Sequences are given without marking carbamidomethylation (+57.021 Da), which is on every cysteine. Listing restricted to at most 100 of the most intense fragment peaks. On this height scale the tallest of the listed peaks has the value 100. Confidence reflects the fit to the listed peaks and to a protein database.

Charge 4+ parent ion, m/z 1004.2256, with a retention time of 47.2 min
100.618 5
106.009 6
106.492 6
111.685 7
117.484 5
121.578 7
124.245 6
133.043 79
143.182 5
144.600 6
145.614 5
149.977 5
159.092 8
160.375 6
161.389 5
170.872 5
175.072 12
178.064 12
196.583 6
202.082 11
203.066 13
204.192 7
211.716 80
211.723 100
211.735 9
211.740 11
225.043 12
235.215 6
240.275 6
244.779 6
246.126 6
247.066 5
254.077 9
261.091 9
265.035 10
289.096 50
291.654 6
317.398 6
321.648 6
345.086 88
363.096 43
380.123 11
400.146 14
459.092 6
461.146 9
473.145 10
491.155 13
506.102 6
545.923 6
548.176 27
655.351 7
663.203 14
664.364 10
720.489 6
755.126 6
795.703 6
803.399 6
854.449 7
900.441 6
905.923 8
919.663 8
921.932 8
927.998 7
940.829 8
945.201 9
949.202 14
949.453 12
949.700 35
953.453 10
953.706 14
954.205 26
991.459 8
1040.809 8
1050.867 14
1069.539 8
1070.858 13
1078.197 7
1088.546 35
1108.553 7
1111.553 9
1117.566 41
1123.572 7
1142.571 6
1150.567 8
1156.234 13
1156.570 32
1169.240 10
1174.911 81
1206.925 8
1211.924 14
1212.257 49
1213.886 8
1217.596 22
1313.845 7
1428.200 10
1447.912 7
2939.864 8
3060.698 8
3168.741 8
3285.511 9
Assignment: DSCQGDSGGPVVCNGQLQGIVSWGYGCAQKRRPGVYT
Confidence: low
Peak annotations:
133.043: Imm-C(cam)
159.092: Imm-W
175.072: a2
203.066: b2
345.086: b3-H2O
363.096: b3
473.145: b4-H2O
491.155: b4
548.176: b5
663.203: b6
953.706: y35^4
1050.867: y28^3
1069.539: y19-NH3^2
1156.234: y32^3
1156.570: y32^3+i
1428.200: y25^2

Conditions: Organism of origin: Homo sapiens. U2OS cells expressing lysine-deficient SUMO (K0-SUMO); SUMO-conjugated proteins purified, digested with Lys-C, SUMO-modified peptides enriched, measured unfractionated and in fractions F0-F6 on a Q Exactive HF. Experimental condition: strain: U2OS; material: cells; extract: SUMO-modified peptides enriched; method: Q Exactive HF, fractionated; fraction: fraction 5. The method of fragmentation was HCD.